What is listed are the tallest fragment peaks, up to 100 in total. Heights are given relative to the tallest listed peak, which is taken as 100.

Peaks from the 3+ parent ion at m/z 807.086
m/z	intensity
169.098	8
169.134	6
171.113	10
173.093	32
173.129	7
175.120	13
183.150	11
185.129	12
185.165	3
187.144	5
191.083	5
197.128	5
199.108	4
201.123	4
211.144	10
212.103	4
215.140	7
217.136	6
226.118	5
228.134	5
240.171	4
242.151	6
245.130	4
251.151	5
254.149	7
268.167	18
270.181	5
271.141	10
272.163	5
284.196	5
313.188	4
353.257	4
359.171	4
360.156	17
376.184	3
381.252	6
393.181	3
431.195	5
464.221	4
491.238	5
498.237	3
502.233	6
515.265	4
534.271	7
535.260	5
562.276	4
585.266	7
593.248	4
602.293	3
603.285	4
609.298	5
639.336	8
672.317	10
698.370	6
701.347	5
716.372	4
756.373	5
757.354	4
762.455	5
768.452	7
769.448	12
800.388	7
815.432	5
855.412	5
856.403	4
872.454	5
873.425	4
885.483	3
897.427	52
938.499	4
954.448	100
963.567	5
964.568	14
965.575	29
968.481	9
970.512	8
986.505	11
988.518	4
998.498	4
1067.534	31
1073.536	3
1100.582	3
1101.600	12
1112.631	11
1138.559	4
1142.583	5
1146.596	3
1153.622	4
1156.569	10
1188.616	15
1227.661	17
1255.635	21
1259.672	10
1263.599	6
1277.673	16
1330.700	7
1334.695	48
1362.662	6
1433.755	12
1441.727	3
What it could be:
1. VGNPFDAATLVGPLIGPGAHAAMDK	0.99
Modified residues: none | Molecular formula: C108H171N29O32S | Calculated monoisotopic mass: 2418.2366 Da | Explained intensity: 48% | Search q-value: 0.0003 | Residues the ladder does not order: V1-N3, P4-F5, D6-T9, P13-L14, P17-A19, M23-K25
Marked peaks:
int. GPG	212.103
int. PGA	226.118
int. VGP	254.149
int. GPL	268.167
int. LVG	270.181
b3+	271.141
int. LIG	284.196
int. NPF	359.171
int. PFD	360.156
int. GPLI	381.252
y3+	393.181
int. PFDA	431.195
y4+	464.221
b5-NH3+	498.237
int. PFDAA	502.233
b5+	515.265
y11++	534.271
y5+	535.260
y13++	639.336
y6+	672.317
y17-H2O++	815.432
b9-H2O+	855.412
b9+	873.425
y9+	897.427
y10+	954.448
b10-H2O+	968.481
b10+	986.505
y11+	1067.534
b12+	1142.583
y13-H2O+	1259.672
y13+	1277.673
y14+	1334.695
y15+	1433.755

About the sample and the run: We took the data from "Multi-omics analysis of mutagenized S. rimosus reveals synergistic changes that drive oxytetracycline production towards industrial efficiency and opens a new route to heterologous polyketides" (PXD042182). Species of origin: Streptomyces rimosus subsp. rimosus. Experimental condition: material: cells. Proteins were subjected to digestion with trypsin. Instrument used: Q Exactive HF. Multiply charged fragments may be listed at their singly charged m/z, since the data were charge-deconvoluted.